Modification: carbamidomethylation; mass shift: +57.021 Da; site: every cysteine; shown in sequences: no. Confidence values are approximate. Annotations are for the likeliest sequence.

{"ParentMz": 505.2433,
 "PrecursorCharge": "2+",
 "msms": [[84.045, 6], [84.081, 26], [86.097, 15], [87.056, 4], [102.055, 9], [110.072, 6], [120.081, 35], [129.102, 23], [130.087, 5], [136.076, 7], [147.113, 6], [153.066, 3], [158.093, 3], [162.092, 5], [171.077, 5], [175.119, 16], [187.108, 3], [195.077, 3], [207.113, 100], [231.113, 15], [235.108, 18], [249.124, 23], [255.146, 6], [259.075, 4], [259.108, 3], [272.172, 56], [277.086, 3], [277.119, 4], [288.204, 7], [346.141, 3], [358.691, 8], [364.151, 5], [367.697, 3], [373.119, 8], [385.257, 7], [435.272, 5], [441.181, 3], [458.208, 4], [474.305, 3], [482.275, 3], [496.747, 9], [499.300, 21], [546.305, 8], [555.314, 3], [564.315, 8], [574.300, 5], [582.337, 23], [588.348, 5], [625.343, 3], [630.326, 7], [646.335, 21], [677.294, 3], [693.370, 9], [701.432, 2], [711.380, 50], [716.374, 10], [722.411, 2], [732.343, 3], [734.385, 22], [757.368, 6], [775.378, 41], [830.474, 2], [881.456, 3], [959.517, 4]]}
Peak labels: 175.119: y1; 272.172: y2; 385.257: y3; 499.300: y4; 646.335: y5; 775.378: y6; 235.108: b2; 364.151: b3; 158.093: y1-NH3; 255.146: y2-NH3; 482.275: y4-NH3; 582.337: y5-CH4SO; 711.380: y6-CH4SO; 757.368: y6-H2O; 346.141: b3-H2O; 207.113: a2; 249.124: internal-FE-CO; 259.075: internal-EM[+15.9949]-H2O; 259.108: internal-FE-H2O; 277.086: internal-EM[+15.9949]; 277.119: internal-FE; 84.045: E-H2O immonium; 86.097: L/I immonium; 87.056: N immonium; 102.055: E immonium; 120.081: F immonium
Peptide call: SFEM[+15.9949]NIPR, secure
PTMs: oxidation on M4 | Formula: C43H68N12O14S | Monoisotopic mass: 1008.4699 Da | Explained intensity: 65% | Bonds covered: 6 of 7 | Measured neutral mass: 1008.472 Da | Stretches of unproven order: S1-F2

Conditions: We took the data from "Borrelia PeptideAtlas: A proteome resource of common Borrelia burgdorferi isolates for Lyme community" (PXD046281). The material is from Borreliella burgdorferi.